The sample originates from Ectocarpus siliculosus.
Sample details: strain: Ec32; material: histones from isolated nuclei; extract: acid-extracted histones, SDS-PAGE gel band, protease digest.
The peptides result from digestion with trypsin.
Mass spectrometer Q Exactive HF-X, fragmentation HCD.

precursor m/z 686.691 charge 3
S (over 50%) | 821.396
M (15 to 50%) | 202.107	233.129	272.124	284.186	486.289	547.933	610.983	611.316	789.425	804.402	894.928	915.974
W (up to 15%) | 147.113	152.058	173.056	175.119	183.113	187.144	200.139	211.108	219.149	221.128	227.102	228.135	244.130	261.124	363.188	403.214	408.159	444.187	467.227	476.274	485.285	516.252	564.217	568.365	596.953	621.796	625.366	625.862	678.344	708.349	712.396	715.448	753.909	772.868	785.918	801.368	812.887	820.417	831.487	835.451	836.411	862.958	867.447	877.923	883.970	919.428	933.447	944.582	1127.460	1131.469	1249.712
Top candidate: INPYM(ox)SSPAHIELILSEK
Posterior probability: 99%
Modifications: oxidation on M5 | Elemental formula: C92H148N22O29S | Explained intensity: 27% | Bond coverage: 10 of 17 | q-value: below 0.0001 | Protein: 60S ribosomal protein L17 (Esi_0263_0041, D7FU31) | Position in protein: 160-177 | Species: Ectocarpus siliculosus | Measured neutral mass: 2057.051 Da | Order taken from the database: I1-N2, P8-H10, E12-I14, S16-E17
Marked peaks:
* 147.113 = y1
* 363.188 = y3
* 476.274 = y4
* 831.487 = y7
* 944.582 = y8
* 1249.712 = y11
* 625.366 = y11++
* 712.396 = y13++
* 785.918 = y14++
* 867.447 = y15++
* 915.974 = y16++
* 610.983 = y16+++
* 228.135 = b2
* 835.451 = y15-CH4SO++
* 883.970 = y16-CH4SO++
* 211.108 = b2-NH3
* 200.139 = a2
* 611.316 = y16+++ isotope
* 625.862 = y11++ isotope